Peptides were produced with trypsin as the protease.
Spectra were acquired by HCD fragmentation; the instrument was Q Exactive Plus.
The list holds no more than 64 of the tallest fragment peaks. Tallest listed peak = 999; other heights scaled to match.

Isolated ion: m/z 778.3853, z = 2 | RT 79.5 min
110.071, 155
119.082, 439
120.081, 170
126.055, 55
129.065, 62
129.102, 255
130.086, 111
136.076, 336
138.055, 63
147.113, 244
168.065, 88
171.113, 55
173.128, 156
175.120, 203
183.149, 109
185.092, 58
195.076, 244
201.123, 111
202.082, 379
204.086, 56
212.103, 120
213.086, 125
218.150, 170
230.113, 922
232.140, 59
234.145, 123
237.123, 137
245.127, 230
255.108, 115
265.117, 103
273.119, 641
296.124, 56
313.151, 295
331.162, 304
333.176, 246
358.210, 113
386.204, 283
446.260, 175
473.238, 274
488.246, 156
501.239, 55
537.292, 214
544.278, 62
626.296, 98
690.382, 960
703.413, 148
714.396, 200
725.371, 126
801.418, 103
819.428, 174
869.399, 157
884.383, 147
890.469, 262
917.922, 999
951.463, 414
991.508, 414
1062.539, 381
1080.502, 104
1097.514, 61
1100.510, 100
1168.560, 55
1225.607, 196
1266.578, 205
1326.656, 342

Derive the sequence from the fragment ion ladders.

From precursor m/z 778.3853 and charge 2+, the neutral mass comes to 1554.756 Da.

y series read C-terminus first; origin at water plus a proton (19.018):
y1 147.113: +128.095 = K
y2 218.150: +71.037 = A
y3 333.176: +115.026 = D
y4 446.260: +113.084 = L/I
y6 690.382: +244.122 = perhaps F + P, or L/I + M (order unknown)
y7 819.428: +129.046 = E
y8 890.469: +71.041 = A
y9 991.508: +101.039 = T
y10 1062.539: +71.031 = A
y11 1225.607: +163.068 = Y
y12 1326.656: +101.049 = T
The whole peptide (MH+) lies 229.11 above the last y ion, matching perhaps Q + T (order unknown)

b ladder (N-terminus first), start = proton (1.007):
b2 230.113: +229.106 = perhaps Q + T (order unknown)
b3 331.162: +101.049 = T

That gives <gap 229.106>TYATAE<gap 244.122>LDAK; these steps do not settle the rest. L is written for L/I.

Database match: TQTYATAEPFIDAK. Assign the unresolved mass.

Gap 229.106 -> TQ (229.106)
Gap 244.122 -> PF (244.121)
Whole peptide: calculated 1554.757 Da, measured 1554.756.

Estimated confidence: high, 99%
Assigned peaks: 147.11 is y1 +K, 218.15 is y2 +A, 333.18 is y3 +D, 446.26 is y4 +I, 690.38 is y6 +PF, 819.43 is y7 +E, 890.47 is y8 +A, 991.51 is y9 +T, 1062.54 is y10 +A, 1225.61 is y11 +Y, 1326.66 is y12 +T, 230.11 is b2 +TQ, 331.16 is b3 +T, 129.10 is y1-H2O, 130.09 is y1-NH3, 201.12 is y2-NH3, 801.42 is y7-H2O, 212.10 is b2-H2O, 213.09 is b2-NH3, 313.15 is b3-H2O, 237.12 is int TY-CO, 245.13 is int PF, 265.12 is int TY, 358.21 is int PFI, 473.24 is int PFID, 544.28 is int PFIDA, 120.08 is imm(F), 136.08 is imm(Y)